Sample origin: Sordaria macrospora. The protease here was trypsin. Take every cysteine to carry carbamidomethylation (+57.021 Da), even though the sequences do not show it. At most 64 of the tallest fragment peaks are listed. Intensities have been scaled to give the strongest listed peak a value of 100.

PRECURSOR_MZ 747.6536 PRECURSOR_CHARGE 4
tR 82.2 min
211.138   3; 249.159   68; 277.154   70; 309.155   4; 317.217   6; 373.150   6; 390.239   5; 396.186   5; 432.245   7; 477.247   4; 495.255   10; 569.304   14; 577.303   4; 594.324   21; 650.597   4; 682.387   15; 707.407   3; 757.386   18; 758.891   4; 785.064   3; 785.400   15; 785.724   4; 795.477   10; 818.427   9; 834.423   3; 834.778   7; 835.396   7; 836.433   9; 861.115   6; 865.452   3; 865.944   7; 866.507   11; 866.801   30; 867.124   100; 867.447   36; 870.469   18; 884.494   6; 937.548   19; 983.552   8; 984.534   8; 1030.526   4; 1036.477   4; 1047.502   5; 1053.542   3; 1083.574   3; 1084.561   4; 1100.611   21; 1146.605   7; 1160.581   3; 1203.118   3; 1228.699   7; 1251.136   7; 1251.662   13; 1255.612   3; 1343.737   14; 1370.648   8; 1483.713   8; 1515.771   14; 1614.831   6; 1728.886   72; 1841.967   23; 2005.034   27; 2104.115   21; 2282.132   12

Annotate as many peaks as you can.
1728.886: y17
277.154: b2
249.159: a2
867.447: b8-NH3
866.801: y25 3+
2005.034: y19
1841.967: y18
1100.611: y10
2104.115: y20
594.324: internal-PPNSVV
937.548: y9
682.387: y6
1515.771: y14
1343.737: y12
569.304: y5
866.507: y8
795.477: y7
495.255: internal-PPNSV
836.433: y16 2+
983.552: b9
1146.605: b10
432.245: y4
1228.699: y11
1251.136: y24 2+
317.217: y3
1614.831: y15
884.494: b8
390.239: b3
396.186: internal-PPNS
309.155: internal-PPN
834.423: y24 3+
1083.574: y10-NH3

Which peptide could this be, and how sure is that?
{"YLLPPNSVVYLGGVGDDKYAAILHDAVK": "confident, 99%"}

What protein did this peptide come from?
adenosine kinase (SMACR_08849, A0A8S8ZX77), residues 184 to 211.

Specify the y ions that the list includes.
y3, y4, y5, y6, y7, y8, y9, y10, y11, y12, y14, y15, y16, y17, y18, y19, y20, y24 and y25.

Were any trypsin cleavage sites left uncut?
Yes, 1; the enzyme did not cut after K18.

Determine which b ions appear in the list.
b2, b3, b8, b9 and b10.